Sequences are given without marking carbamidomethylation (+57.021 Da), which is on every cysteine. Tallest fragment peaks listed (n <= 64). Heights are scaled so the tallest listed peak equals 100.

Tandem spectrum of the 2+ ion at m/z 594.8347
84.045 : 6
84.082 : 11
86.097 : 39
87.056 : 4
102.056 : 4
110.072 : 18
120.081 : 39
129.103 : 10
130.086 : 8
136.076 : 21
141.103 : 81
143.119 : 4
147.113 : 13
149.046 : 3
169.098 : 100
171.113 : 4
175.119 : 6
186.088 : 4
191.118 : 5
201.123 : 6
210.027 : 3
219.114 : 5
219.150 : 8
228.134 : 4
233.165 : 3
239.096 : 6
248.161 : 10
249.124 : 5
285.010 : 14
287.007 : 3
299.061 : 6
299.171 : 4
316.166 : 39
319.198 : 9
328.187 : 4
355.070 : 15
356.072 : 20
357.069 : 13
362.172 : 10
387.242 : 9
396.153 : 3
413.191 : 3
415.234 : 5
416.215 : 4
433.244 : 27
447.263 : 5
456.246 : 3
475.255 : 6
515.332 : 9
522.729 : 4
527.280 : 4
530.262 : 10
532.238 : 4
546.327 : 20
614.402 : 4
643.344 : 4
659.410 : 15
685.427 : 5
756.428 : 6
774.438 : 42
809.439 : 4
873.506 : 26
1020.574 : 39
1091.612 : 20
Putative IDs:
#1 PAFVDIINATK: 99%
Elemental formula: C55H89N13O16
Intensity explained: 75%
Bonds covered: 10 of 10
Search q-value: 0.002
Precursor neutral mass: 1187.655 Da
Residues whose order the peaks leave open: none
Peak annotations:
84.045 : 6 <n/a>
84.082 : 11 <immonium K-NH3>
86.097 : 39 <immonium L/I>
87.056 : 4 <immonium N>
102.056 : 4 <n/a>
110.072 : 18 <n/a>
120.081 : 39 <immonium F>
129.103 : 10 <y1-H2O>
130.086 : 8 <y1-NH3>
136.076 : 21 <n/a>
141.103 : 81 <a2>
143.119 : 4 <n/a>
147.113 : 13 <y1>
149.046 : 3 <n/a>
169.098 : 100 <b2>
171.113 : 4 <n/a>
175.119 : 6 <n/a>
186.088 : 4 <internal-NA>
191.118 : 5 <internal-AF-CO>
201.123 : 6 <n/a>
210.027 : 3 <n/a>
219.114 : 5 <internal-AF>
219.150 : 8 <n/a>
228.134 : 4 <internal-IN>
233.165 : 3 <n/a>
239.096 : 6 <n/a>
248.161 : 10 <y2>
249.124 : 5 <n/a>
285.010 : 14 <n/a>
287.007 : 3 <n/a>
299.061 : 6 <n/a>
299.171 : 4 <internal-INA>
316.166 : 39 <b3>
319.198 : 9 <y3>
328.187 : 4 <internal-VDI>
355.070 : 15 <n/a>
356.072 : 20 <n/a>
357.069 : 13 <n/a>
362.172 : 10 <internal-FVD>
387.242 : 9 <a4>
396.153 : 3 <n/a>
413.191 : 3 <n/a>
415.234 : 5 <b4>
416.215 : 4 <y4-NH3>
433.244 : 27 <y4>
447.263 : 5 <n/a>
456.246 : 3 <internal-DIIN>
475.255 : 6 <internal-FVDI>
515.332 : 9 <n/a>
522.729 : 4 <n/a>
527.280 : 4 <n/a>
530.262 : 10 <b5>
532.238 : 4 <n/a>
546.327 : 20 <y5>
614.402 : 4 <n/a>
643.344 : 4 <b6>
659.410 : 15 <y6>
685.427 : 5 <n/a>
756.428 : 6 <b7>
774.438 : 42 <y7>
809.439 : 4 <n/a>
873.506 : 26 <y8>
1020.574 : 39 <y9>
1091.612 : 20 <y10>

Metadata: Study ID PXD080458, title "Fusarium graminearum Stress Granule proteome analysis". This one is from Fusarium graminearum. The sample: extract: stress granule-enriched fraction. Digestion protease: trypsin. Acquisition was done on Q Exactive.